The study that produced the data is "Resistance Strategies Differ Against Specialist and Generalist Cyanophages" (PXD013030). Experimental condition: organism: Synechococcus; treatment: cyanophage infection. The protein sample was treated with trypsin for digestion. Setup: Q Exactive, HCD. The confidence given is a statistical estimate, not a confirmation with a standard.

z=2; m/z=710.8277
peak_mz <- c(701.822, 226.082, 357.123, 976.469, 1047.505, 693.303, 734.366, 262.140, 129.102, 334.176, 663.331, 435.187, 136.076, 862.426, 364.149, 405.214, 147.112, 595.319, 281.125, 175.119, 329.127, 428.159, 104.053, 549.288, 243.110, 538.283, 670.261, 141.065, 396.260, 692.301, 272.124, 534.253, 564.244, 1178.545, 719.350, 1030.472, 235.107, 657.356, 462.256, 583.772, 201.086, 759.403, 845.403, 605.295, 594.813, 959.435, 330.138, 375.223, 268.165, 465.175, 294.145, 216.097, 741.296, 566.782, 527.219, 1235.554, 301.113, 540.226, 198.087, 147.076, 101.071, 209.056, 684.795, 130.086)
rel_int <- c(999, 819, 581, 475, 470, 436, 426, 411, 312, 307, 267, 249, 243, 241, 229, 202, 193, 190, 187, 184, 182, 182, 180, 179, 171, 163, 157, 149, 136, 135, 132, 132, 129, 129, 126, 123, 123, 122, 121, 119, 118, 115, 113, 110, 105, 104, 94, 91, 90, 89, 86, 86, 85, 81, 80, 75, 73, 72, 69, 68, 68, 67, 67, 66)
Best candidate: (cam)-QGMANQANSSIDK - speculative
Explained peaks:
- immonium Q, 101.071
- immonium M, 104.053
- y1-H2O, 129.102
- y1-NH3, 130.086
- y1, 147.112
- b2-NH3, 226.082
- b2, 243.110
- y2, 262.140
- b3-NH3, 357.123
- y3, 375.223
- b4-NH3, 428.159
- y4, 462.256
- y5, 549.288
- y6, 663.331
- b6-NH3, 670.261
- precursor-H2O^2+, 701.822
- y7, 734.366
- b7-NH3, 741.296
- y8-NH3, 845.403
- y8, 862.426
- y9-NH3, 959.435
- y9, 976.469
- y10-NH3, 1030.472
- y10, 1047.505
- y11, 1178.545